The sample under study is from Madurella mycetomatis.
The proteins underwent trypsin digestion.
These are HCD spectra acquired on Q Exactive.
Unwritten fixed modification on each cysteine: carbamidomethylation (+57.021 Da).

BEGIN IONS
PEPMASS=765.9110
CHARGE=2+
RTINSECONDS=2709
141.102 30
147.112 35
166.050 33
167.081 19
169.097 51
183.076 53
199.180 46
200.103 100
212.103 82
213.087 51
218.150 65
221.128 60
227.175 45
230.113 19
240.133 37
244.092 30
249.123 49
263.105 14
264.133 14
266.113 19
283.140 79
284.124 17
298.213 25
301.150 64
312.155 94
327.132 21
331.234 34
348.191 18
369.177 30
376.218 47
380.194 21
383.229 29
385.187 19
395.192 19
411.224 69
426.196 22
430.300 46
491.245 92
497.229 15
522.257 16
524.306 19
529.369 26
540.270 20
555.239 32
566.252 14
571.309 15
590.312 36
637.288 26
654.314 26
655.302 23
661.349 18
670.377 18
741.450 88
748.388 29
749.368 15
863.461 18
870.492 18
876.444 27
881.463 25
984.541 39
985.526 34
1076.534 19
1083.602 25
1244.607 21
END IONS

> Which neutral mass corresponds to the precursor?
Taking the proton mass 1.00728 off the m/z and then multiplying by 2 gives 1529.807 Da.

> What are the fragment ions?
200.103 -> b2 | 312.155 -> int PDV | 741.450 -> y7 | 283.140 -> b3-H2O | 411.224 -> int PDVV | 218.150 -> y2 | 301.150 -> b3 | 183.076 -> b2-NH3 | 430.300 -> y4 | 984.541 -> y9 | 147.112 -> y1 | 331.234 -> y3 | 529.369 -> y5 | 1083.602 -> y10 | 524.306 -> int PDVVI | 870.492 -> y8 | 348.191 -> int TFV | 284.124 -> b3-NH3

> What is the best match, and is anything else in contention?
{"AQTFVNEPDVVIAK": "near certain"}

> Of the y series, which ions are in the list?
y1, y2, y3, y4, y5, y7, y8, y9 and y10.

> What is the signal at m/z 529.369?
At m/z 529.369 the ion is y5, which denotes the last 5 residues (VVIAK), charge 1+.

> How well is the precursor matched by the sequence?
Theory gives m/z 765.9118; the error is then -1.0 ppm.

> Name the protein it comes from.
protein disulfide-isomerase (MMYC01_203543, A0A175WBI8), residues 184 to 197.